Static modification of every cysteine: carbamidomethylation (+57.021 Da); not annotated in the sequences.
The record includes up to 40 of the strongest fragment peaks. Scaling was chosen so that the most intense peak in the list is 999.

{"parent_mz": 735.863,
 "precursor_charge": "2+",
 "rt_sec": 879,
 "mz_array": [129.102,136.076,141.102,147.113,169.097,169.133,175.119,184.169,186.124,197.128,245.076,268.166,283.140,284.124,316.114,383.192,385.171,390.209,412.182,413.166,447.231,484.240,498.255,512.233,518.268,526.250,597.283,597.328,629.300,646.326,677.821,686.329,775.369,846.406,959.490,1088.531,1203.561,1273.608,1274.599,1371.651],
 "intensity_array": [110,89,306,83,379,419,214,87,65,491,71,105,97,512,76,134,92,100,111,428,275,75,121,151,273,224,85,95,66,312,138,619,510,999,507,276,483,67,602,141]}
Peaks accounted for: 846.406 = y8 | 686.329 = y13²⁺ | 1274.599 = y12 | 284.124 = int. PAN[+0.9840] | 775.369 = y7 | 959.490 = y9 | 197.128 = b2 | 1203.561 = y11 | 413.166 = int. PAN[+0.9840]E | 169.133 = a2 | 169.097 = int. PA | 646.326 = y6 | 141.102 = int. PA-CO | 1088.531 = y10 | 447.231 = y4 | 518.268 = y5 | 526.250 = int. PAN[+0.9840]EL | 175.119 = y1 | 512.233 = b5 | 1371.651 = y13 | 677.821 = y13-NH3²⁺ | 383.192 = b4 | 268.166 = b3 | 390.209 = y3 | 316.114 = int. AN[+0.9840]E | 484.240 = a5 | 245.076 = int. N[+0.9840]E | 629.300 = y6-NH3
Suggested sequence: VPAN[+0.9840]ELAEQAGSQR
P(correct): 0.99
Modified residues: deamidation on N4
Molecular formula: C60H99N19O24
Monoisotopic mass: 1469.7110 Da
Matched intensity: 89%
Cleavages seen: 12 of 13
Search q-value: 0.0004
Protein's organism: Coprothermobacter proteolyticus
Order taken from the database: S12-Q13

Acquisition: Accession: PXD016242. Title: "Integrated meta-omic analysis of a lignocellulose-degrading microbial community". Experimental condition: organism: SEM1b microbial consortium (Ruminiclostridium thermocellum, Coprothermobacter proteolyticus, Methanothermobacter thermautotrophicus and others); material: cells from culture; medium: spruce cellulose medium; time: 13 h. Peptides were produced with trypsin as the protease. Tandem mass spectra were obtained on Q Exactive by means of HCD fragmentation.